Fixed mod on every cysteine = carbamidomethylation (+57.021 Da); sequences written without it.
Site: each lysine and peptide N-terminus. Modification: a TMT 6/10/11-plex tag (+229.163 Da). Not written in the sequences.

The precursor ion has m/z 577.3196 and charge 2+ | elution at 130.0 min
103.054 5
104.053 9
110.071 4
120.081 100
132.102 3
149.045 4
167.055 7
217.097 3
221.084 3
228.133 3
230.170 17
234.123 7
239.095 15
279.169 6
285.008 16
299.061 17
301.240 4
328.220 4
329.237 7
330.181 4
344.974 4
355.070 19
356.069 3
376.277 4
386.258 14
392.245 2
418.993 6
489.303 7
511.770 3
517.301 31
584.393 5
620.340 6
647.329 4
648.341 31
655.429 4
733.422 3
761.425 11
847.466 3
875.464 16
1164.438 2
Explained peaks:
ion	m/z
y1 +L	132.102
y2 +F	279.169
b1 +V	329.237
b2 +G	386.258
b3 +M	517.301
b4 +M	648.341
b5 +L	761.425
b6 +N	875.464
a1	301.240
a3	489.303
a4	620.340
a6	847.466
int. LN	228.133
imm. M	104.053
imm. F	120.081
intact tag	230.170
Sequence: VGMMLNFL, almost certain
PTMs: only the fixed ones | Monoisotopic mass: 1152.6238 Da | Error: +0.7 ppm | Intensity explained: 65% | Bonds covered: 7 of 7 | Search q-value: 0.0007 | Measured neutral mass: 1152.625 Da | Termini: one end was not made by the enzyme

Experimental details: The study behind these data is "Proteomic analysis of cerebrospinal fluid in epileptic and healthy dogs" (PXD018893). organism=Canis lupus familiaris. CSF proteins (35 µg) reduced, alkylated, acetone-precipitated, trypsin-digested, TMT sixplex labelled with pooled internal standard; nanoLC on 50 cm PepMap C18, 120 min gradient, Q Exactive Plus positive mode DDA Top8 with HCD. Experimental condition: material: cerebrospinal fluid. The sample was digested using trypsin. Which instrument? Q Exactive Plus.